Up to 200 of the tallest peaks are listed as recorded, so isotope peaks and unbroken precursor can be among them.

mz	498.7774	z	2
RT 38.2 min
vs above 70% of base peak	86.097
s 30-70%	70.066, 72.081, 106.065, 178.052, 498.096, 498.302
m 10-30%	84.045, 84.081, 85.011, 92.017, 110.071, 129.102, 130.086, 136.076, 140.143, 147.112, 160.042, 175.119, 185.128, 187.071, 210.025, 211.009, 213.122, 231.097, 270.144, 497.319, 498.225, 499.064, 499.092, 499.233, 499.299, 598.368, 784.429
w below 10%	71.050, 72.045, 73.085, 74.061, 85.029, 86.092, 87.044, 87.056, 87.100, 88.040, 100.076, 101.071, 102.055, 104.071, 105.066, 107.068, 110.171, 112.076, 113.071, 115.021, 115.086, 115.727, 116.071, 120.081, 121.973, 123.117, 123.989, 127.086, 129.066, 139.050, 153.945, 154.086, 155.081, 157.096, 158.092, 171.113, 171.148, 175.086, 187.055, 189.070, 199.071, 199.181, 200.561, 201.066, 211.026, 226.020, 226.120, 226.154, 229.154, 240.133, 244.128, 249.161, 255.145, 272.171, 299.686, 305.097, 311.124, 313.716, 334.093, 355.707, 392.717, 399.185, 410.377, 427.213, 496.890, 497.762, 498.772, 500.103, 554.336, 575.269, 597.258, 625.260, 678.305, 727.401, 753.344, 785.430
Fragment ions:
175.119  y1
272.171  y2
249.161  y4 2+
598.368  y5
299.686  y5 2+
727.401  y6
784.429  y7
392.717  y7 2+
213.122  b2
270.144  b3
399.185  b4
158.092  y1-NH3
255.145  y2-NH3
72.045  a1
185.128  a2
498.772  parent 2+
70.066  imm(P)
74.061  imm(T)
84.045  imm(E-H2O)
84.081  imm(K-NH3)
86.097  imm(L/I)
102.055  imm(E)
87.100  imm(L/I) iso1
785.430  y7 iso1
Shortlist:
1. (fo)-AIGETPKPR - favoured
Measured neutral mass: 995.540 Da

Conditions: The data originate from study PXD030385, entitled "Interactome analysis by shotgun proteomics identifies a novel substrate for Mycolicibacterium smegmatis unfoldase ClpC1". Species: Mycolicibacterium smegmatis MC2 155. Sample conditions: strain: MC2155; treatment: anti-FLAG co-immunoprecipitation. The proteins were cleaved with trypsin. What were the spectra measured on? Q Exactive.